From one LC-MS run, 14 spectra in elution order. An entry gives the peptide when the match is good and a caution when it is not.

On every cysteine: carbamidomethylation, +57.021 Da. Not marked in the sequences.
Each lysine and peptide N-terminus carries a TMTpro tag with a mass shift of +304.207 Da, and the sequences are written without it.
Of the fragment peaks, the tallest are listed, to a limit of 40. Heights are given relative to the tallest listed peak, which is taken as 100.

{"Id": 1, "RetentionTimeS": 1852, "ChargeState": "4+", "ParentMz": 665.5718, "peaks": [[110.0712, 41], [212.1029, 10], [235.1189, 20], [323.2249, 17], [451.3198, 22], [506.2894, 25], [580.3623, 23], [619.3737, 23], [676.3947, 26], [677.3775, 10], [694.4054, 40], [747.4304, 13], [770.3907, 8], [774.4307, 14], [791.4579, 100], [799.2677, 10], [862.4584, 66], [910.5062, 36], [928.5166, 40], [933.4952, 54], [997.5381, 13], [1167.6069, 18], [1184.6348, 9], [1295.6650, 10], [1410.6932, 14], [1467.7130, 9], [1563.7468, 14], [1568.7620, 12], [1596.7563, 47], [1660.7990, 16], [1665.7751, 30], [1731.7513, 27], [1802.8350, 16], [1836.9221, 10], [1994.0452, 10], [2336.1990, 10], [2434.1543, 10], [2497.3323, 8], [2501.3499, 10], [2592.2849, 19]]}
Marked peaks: no assignments
Hits: unknown
Neutral mass: 2658.258 Da

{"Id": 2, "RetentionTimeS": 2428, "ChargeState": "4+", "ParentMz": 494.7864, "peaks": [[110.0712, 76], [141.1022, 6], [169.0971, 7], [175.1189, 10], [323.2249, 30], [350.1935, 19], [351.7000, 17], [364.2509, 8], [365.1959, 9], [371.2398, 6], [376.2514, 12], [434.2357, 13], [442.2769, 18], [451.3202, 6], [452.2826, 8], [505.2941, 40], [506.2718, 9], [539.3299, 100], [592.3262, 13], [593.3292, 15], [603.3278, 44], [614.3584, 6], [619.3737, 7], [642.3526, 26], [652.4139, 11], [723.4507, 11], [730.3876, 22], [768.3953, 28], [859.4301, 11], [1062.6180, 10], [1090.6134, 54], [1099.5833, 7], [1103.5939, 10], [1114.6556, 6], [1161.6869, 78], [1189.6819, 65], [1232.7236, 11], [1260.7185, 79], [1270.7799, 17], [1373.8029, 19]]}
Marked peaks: no assignments
Hits: unknown
Neutral mass: 1975.116 Da

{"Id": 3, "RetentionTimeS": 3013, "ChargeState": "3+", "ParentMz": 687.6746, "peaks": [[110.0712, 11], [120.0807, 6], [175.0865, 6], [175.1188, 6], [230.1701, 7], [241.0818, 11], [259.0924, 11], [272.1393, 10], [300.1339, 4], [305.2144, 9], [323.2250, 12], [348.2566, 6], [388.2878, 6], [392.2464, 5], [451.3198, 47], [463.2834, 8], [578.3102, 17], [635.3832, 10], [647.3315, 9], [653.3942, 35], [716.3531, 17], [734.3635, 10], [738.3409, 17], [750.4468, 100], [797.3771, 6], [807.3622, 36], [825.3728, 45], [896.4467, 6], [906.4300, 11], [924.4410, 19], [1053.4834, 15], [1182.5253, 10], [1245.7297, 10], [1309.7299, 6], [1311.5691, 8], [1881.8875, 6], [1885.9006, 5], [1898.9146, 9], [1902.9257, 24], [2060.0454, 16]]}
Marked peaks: no assignments
Hits: no peptide assigned
Neutral mass: 2060.002 Da

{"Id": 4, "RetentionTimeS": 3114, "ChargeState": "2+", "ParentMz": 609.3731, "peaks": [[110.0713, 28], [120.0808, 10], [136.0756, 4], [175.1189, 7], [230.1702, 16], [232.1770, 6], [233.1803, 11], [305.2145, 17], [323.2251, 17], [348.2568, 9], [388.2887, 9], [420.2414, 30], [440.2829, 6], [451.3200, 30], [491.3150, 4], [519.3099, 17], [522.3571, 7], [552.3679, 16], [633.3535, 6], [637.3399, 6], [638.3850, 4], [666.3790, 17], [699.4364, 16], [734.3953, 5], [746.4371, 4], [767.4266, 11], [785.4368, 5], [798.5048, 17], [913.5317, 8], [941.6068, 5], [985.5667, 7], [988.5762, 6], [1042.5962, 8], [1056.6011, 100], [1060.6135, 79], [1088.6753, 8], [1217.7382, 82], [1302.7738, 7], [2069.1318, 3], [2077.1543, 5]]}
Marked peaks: no assignments
Hits: no peptide assigned
Neutral mass: 1216.732 Da

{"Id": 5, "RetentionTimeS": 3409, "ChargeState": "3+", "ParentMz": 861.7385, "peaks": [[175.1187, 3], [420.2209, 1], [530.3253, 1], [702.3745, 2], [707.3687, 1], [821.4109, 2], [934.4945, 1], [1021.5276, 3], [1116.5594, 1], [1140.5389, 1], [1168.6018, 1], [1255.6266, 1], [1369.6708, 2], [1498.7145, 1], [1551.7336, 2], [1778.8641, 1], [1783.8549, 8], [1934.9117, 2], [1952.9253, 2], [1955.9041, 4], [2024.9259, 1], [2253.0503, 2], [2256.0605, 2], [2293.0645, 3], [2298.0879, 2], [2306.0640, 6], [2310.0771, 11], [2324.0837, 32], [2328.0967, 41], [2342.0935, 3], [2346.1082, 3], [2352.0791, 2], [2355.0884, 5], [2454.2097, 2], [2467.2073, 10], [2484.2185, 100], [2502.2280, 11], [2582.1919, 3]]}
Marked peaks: no assignments
Hits: unidentified
Neutral mass: 2582.194 Da

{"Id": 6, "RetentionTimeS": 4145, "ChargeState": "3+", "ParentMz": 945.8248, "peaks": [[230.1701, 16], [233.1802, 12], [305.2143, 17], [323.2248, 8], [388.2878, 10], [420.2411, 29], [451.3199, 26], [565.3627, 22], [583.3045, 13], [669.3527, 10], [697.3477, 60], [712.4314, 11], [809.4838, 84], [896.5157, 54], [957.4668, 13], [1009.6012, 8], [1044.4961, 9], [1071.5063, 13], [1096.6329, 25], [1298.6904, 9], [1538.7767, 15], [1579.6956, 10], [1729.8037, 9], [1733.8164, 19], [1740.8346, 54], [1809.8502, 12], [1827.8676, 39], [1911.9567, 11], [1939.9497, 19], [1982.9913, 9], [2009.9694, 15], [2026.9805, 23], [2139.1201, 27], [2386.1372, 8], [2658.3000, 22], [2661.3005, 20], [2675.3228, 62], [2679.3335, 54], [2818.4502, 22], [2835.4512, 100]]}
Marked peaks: no assignments
Hits: none found
Neutral mass: 2834.453 Da

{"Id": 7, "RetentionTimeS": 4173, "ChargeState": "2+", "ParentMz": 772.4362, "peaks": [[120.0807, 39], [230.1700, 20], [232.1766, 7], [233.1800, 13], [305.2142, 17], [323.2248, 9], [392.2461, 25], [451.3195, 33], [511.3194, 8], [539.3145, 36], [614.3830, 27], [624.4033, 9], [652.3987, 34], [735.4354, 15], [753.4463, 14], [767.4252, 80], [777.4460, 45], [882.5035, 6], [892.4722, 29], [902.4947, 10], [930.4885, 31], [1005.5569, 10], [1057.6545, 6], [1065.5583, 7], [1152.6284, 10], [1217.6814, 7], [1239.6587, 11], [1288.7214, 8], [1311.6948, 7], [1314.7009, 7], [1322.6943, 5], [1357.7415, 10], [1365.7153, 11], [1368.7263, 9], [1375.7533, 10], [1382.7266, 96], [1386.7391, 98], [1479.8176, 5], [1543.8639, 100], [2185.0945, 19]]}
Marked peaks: no assignments
Hits: unassigned
Neutral mass: 1542.858 Da

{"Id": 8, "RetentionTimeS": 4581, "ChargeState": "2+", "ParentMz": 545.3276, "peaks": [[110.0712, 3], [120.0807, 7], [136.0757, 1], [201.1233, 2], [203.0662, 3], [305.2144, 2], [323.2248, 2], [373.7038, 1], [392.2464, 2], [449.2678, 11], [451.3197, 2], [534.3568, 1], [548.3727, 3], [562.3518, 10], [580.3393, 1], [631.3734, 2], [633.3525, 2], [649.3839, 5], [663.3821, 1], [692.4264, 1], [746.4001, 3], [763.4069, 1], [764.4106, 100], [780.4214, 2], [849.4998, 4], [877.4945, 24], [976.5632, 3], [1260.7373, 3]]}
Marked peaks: no assignments
Hits: none found
Neutral mass: 1088.641 Da

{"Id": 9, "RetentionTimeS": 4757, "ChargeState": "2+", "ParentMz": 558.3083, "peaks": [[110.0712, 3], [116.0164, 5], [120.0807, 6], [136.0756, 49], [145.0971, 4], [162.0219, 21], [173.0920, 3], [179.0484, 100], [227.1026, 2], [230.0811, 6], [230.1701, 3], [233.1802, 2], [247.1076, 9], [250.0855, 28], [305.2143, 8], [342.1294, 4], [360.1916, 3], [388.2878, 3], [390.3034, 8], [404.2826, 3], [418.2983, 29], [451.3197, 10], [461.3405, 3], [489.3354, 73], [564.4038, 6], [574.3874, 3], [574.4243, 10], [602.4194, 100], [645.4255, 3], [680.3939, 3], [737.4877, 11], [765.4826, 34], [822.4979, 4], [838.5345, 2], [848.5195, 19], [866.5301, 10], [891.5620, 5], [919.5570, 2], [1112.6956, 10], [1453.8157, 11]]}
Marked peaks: no assignments
Hits: no peptide assigned
Neutral mass: 1114.602 Da

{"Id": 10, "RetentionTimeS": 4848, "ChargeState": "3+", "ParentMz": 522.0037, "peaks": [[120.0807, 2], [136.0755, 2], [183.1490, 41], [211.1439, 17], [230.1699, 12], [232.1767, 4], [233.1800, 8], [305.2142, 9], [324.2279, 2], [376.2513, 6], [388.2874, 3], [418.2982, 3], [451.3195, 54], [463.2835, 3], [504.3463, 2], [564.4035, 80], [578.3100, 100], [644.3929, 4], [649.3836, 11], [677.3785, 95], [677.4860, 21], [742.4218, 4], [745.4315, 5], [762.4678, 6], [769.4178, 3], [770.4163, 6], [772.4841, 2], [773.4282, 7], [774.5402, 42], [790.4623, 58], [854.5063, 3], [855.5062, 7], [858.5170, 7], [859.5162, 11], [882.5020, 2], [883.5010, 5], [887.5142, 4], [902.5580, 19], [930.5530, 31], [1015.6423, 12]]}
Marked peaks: {"y1 +K": 451.32, "y2 +L": 564.40, "y3 +I": 677.49, "y4 +P": 774.54, "b1 +A": 376.25, "b2 +S": 463.28, "b3 +D": 578.31, "b4 +V": 677.38, "b5 +L": 790.46, "b6 +P": 887.51, "a4": 649.38, "a5": 762.47, "a6": 859.52, "internal LP-CO": 183.15, "internal LP": 211.14, "internal LPI": 324.23, "whole tag": 305.21}
Hits:
1) ASDVLPILK - very strong
Modified residues: only the fixed ones | Molecular formula: C60[13C]14H128N12[15N]4O19 | Backbone bonds with an ion: 8 of 8 | Organism: Rattus norvegicus | Neutral mass: 1562.989 Da | Stretches of unproven order: none

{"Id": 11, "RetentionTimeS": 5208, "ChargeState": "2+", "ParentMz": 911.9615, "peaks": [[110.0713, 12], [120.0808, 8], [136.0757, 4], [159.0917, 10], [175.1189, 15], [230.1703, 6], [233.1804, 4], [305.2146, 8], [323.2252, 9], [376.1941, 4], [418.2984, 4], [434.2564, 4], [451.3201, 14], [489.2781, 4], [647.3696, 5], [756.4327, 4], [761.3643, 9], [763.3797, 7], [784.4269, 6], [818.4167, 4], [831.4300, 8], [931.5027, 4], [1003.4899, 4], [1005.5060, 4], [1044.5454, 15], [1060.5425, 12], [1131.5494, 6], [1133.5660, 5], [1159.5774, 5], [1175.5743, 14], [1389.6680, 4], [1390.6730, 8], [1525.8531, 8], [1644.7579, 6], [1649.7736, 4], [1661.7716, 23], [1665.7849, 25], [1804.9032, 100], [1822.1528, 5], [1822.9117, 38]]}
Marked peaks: no assignments
Hits: none found
Neutral mass: 1821.908 Da

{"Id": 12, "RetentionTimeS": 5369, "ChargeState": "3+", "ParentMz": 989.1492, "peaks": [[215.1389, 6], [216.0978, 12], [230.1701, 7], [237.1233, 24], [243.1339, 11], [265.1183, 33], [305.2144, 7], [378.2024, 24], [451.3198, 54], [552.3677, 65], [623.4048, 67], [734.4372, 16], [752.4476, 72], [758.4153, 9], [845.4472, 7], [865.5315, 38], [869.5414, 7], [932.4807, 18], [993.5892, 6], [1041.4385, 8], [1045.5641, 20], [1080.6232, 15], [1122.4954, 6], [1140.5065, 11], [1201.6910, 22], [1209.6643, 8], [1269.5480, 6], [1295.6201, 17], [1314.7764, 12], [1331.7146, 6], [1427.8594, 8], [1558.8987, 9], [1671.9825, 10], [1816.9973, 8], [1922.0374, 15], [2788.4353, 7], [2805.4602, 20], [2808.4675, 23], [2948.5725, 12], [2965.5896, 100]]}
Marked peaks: no assignments
Hits: unidentified
Neutral mass: 2964.426 Da

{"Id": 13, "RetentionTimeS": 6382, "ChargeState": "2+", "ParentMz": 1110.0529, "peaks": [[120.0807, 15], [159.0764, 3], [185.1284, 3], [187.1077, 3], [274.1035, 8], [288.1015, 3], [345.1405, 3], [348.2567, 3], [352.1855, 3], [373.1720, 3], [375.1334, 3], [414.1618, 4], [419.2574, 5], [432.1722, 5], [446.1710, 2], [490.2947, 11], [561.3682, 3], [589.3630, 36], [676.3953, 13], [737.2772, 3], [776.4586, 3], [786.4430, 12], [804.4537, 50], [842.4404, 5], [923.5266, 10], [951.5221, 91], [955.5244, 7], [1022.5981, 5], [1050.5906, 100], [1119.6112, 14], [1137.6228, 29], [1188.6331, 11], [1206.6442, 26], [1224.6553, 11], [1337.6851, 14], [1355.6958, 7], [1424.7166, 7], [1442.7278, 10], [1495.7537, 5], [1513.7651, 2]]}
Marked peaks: no assignments
Hits: unknown
Neutral mass: 2218.091 Da

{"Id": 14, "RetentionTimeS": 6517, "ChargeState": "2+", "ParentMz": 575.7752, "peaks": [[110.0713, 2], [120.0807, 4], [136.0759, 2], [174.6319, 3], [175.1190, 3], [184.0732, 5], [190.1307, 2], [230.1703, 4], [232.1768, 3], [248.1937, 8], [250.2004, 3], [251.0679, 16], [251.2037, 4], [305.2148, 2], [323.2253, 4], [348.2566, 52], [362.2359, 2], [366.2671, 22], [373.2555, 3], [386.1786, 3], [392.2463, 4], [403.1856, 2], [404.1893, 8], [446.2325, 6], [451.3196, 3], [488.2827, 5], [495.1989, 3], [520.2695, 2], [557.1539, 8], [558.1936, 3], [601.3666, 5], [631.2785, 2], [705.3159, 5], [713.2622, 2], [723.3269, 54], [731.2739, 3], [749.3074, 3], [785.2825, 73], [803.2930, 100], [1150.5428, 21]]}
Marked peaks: no assignments
Hits: not identified
Neutral mass: 1149.536 Da

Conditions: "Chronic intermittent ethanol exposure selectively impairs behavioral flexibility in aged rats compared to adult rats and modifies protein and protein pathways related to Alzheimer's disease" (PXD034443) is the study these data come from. Taxon: Rattus norvegicus. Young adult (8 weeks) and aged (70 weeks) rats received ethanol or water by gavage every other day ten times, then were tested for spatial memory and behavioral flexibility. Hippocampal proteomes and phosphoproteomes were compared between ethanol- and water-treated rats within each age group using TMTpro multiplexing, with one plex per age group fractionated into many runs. Conditions of this sample: material: hippocampus; time: aged (70 weeks old at start); tmt mix: ethanol gavage and water gavage rats; fraction: 11. Protein cleavage by trypsin. The instrument was Q Exactive HF.